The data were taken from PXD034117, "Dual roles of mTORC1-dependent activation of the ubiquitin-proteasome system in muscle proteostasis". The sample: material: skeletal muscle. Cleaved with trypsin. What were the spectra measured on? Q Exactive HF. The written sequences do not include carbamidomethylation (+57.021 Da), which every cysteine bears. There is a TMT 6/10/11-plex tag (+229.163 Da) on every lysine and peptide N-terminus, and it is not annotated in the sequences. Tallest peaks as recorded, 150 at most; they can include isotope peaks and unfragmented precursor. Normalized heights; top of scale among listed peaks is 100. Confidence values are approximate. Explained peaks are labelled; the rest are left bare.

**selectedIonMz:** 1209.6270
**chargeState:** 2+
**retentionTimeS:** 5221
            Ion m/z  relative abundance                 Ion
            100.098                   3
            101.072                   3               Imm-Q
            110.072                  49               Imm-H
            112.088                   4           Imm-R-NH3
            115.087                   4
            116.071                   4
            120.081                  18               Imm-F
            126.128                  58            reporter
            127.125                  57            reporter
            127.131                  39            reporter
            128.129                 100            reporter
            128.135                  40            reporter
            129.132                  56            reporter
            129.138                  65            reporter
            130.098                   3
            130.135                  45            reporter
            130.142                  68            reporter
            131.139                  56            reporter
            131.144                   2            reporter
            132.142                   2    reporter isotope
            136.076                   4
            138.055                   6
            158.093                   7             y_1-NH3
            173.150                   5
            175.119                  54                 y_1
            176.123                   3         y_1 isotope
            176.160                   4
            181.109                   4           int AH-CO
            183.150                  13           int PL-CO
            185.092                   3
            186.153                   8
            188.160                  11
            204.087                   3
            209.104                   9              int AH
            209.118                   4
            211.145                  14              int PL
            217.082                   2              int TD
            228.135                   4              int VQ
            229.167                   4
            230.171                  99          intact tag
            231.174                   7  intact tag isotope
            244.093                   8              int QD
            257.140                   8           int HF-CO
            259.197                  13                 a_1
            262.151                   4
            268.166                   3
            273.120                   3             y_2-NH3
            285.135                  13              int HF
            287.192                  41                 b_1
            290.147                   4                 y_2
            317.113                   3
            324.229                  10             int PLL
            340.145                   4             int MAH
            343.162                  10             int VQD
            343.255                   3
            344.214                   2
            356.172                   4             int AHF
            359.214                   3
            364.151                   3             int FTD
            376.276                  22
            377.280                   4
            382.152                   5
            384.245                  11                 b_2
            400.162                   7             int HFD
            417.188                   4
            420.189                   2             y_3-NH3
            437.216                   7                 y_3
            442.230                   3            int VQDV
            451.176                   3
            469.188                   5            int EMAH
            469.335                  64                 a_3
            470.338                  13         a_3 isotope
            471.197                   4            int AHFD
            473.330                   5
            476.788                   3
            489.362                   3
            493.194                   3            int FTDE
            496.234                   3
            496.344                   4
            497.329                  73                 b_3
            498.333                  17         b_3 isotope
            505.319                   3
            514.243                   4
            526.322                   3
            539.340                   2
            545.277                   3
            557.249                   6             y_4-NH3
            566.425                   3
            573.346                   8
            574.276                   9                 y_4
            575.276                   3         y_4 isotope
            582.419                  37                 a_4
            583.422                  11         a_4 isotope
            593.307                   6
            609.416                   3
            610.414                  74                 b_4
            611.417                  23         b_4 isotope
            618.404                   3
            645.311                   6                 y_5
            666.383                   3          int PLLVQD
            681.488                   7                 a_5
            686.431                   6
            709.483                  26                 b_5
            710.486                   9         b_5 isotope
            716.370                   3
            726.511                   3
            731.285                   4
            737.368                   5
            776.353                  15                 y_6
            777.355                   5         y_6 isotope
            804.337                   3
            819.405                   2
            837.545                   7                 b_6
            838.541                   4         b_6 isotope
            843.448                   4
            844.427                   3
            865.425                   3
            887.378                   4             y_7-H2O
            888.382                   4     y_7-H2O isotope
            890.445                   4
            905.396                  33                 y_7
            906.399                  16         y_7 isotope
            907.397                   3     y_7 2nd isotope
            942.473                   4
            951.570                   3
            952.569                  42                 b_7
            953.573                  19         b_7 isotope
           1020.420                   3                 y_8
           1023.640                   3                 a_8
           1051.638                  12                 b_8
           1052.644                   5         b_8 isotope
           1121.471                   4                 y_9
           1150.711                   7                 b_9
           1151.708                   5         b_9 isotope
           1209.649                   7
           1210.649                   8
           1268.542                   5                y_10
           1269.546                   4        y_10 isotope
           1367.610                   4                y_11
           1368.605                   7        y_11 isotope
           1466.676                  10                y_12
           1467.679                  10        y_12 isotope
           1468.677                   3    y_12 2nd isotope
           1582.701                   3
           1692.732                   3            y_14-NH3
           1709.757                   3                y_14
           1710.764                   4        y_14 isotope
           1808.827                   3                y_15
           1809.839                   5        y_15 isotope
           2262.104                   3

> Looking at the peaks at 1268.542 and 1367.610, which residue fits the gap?
Spacing 99.068 -> valine (V), residue mass 99.068.

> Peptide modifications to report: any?
Modifications to report: none.

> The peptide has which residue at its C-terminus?
R (arginine).

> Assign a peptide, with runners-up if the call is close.
GPLLVQDVVFTDEMAHFDR 99%

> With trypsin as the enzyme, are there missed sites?
No missed cleavages.

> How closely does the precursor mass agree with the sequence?
Expected m/z 1209.6199; deviation +5.9 ppm.

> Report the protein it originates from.
Catalase (Cat, P24270), residues 48 to 66 (other genes whose proteins hold it: 1).